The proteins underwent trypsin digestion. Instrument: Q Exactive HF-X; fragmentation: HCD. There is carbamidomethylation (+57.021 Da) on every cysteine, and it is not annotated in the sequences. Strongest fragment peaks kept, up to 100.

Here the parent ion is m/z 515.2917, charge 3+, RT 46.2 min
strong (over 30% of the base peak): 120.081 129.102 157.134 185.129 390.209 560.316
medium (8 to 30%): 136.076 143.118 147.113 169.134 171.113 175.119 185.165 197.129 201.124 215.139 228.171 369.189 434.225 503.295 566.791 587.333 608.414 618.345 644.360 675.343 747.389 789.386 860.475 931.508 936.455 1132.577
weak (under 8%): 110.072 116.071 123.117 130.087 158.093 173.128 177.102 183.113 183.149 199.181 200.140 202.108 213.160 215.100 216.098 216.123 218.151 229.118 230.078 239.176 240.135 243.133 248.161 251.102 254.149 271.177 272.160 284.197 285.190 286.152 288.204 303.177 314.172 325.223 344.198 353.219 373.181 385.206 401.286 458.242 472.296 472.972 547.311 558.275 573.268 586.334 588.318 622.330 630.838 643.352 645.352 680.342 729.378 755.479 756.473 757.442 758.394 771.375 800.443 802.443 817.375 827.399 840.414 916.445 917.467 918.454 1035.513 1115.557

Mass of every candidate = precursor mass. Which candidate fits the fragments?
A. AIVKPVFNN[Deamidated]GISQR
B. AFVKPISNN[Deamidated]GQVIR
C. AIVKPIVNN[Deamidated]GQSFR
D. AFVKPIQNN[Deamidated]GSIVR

AIVKPVFNN[Deamidated]GISQR, labeled A.

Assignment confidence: 0.99
Assignments: 120.081 -> imm F, 143.118 -> internal GI-CO, 157.134 -> a(2), 158.093 -> y(1)-NH3, 169.134 -> internal PV-CO, 171.113 -> internal GI, 173.128 -> internal IS-CO, 175.119 -> y(1), 183.113 -> internal IS-H2O, 185.129 -> b(2), 185.165 -> internal IV-CO, 197.129 -> internal PV, 201.124 -> internal IS, 213.160 -> internal IV, 216.098 -> internal SQ, 228.171 -> internal VK, 230.078 -> internal NN[Deamidated], 284.197 -> b(3), 286.152 -> y(2)-NH3, 303.177 -> y(2), 325.223 -> internal VKP, 344.198 -> internal PVF, 373.181 -> y(3)-NH3, 390.209 -> y(3), 458.242 -> internal PVFN, 472.296 -> internal KPVF, 503.295 -> y(4), 558.275 -> y(10)-NH3++, 560.316 -> y(5), 566.791 -> y(10)++, 573.268 -> internal PVFNN[Deamidated], 608.414 -> b(6), 622.330 -> y(11)-NH3++, 630.838 -> y(11)++, 675.343 -> y(6), 755.479 -> b(7), 771.375 -> y(7)-H2O, 789.386 -> y(7), 936.455 -> y(8), 1115.557 -> y(10)-NH3, 1132.577 -> y(10)